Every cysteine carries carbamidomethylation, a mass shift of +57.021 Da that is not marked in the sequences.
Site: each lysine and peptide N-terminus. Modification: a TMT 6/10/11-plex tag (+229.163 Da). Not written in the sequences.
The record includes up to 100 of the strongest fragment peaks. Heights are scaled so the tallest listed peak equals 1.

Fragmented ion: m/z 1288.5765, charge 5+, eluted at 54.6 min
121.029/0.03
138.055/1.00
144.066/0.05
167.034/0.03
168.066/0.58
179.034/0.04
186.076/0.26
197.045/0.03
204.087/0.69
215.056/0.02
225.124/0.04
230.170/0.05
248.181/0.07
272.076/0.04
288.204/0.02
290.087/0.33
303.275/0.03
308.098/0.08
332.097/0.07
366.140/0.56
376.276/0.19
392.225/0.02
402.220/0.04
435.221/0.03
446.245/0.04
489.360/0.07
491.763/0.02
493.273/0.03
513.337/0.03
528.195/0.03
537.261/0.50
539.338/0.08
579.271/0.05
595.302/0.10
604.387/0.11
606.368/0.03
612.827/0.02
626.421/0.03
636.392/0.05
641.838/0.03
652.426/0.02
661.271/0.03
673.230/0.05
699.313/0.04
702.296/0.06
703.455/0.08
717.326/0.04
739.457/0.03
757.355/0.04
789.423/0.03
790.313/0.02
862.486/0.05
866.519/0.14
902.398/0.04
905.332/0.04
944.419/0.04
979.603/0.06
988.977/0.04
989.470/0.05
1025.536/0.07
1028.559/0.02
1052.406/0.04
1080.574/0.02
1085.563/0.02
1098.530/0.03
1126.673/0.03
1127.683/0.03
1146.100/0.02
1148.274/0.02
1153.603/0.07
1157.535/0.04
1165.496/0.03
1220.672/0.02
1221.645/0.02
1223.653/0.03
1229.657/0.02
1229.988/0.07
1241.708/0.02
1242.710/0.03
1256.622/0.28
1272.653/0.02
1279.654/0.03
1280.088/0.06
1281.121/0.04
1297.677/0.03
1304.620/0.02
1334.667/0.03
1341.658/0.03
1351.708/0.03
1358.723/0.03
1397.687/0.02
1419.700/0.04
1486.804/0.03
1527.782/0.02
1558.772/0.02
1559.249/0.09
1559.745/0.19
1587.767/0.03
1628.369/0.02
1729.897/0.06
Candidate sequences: no peptide assigned
Observed mass: 6437.846 Da

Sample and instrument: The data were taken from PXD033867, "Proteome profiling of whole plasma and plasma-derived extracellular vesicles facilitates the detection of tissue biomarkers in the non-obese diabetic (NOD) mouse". The sample analysed here came from Mus musculus. Conditions of this sample: strain: NOD; fraction: HiRIEF fraction 02. Protease used: trypsin. Fragment spectra were generated by HCD and measured on Q Exactive HF.